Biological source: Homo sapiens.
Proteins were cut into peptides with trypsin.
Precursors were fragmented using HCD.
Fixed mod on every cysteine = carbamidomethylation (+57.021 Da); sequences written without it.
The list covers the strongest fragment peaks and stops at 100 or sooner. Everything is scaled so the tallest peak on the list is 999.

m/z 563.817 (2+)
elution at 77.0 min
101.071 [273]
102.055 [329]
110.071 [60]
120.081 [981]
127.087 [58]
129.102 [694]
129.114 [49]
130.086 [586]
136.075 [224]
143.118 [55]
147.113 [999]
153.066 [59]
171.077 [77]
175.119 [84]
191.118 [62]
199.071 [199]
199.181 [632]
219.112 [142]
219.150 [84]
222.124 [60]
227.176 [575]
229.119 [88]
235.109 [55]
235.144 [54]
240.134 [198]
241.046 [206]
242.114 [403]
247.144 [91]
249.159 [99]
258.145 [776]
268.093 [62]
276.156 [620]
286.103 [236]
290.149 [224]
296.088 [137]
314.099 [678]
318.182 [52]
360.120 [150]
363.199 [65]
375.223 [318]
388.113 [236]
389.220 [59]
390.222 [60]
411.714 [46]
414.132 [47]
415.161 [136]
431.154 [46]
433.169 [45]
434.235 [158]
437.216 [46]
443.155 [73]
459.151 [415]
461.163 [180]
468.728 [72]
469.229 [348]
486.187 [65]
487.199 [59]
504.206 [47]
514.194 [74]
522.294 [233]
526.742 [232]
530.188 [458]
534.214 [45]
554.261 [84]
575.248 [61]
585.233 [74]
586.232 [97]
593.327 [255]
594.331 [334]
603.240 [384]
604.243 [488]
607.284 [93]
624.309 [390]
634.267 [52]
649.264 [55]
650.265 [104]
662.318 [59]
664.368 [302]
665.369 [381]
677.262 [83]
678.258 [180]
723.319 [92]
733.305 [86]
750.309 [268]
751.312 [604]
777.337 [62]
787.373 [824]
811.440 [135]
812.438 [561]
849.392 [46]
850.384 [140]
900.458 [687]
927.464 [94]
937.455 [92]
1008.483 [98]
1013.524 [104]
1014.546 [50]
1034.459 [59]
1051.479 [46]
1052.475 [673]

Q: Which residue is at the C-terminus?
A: It is arginine (R).

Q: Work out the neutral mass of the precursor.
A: In daltons, 1125.619, from (m/z − 1.00728) × 2.

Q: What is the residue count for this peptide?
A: Residues: 9.

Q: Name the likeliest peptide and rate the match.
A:
1) LLIYW(+3.99)ASTR 0.90

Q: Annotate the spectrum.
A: 175.119 y1 | 363.199 y3 | 434.235 y4 | 624.309 y5 | 787.373 y6 | 900.458 y7 | 227.176 b2 | 607.284 y5-NH3 | 199.181 a2 | 129.114 imm. R | 136.075 imm. Y

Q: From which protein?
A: Immunoglobulin kappa variable 4-1 (IGKV4-1, P06312), residues 72 to 80.

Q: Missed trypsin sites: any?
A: No.